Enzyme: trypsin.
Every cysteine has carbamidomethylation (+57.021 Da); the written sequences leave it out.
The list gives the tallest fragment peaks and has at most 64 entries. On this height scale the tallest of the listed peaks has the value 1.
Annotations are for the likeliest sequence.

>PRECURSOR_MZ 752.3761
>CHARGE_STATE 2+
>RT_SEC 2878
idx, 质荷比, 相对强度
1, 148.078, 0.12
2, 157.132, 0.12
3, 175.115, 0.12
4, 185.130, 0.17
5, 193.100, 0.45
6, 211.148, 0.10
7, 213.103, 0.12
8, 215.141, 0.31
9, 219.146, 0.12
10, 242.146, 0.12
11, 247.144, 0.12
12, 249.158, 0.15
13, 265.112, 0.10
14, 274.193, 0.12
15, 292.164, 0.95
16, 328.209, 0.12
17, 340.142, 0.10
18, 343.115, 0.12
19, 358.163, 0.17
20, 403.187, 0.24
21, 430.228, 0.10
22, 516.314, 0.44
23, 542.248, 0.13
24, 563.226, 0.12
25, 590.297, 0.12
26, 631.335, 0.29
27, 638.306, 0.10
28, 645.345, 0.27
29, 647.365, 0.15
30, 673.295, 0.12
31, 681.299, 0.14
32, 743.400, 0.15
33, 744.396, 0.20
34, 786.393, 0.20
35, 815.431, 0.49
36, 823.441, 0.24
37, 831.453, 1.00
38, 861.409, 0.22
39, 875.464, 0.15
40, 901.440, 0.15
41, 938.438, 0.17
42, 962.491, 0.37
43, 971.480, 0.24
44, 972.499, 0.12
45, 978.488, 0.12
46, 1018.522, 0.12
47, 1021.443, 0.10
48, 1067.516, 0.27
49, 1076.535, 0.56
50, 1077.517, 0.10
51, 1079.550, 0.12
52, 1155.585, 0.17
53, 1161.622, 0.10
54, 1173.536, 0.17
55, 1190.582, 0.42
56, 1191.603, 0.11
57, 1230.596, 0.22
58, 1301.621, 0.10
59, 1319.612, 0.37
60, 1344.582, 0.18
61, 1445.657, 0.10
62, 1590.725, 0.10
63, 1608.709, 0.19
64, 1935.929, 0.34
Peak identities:
274.193	y(2) +VR
516.314	y(4) +EI
631.335	y(5) +D
831.453	y(7) +SL
962.491	y(8) +M
1076.535	y(9) +N
1190.582	y(10) +N
1319.612	y(11) +E
185.130	b(2) +AL
542.248	b(5) +ENN
673.295	b(6) +M
1173.536	y(10)-NH3
1301.621	y(11)-H2O
157.132	a(2)
Peptide call: ALENNMSLDEIVR
Probability: 99%
Modifications: none
Chemical formula: C62H106N18O23S
Calculated mass: 1502.7399 Da
Error: -1.5 ppm
Backbone bonds with an ion: 8 of 12
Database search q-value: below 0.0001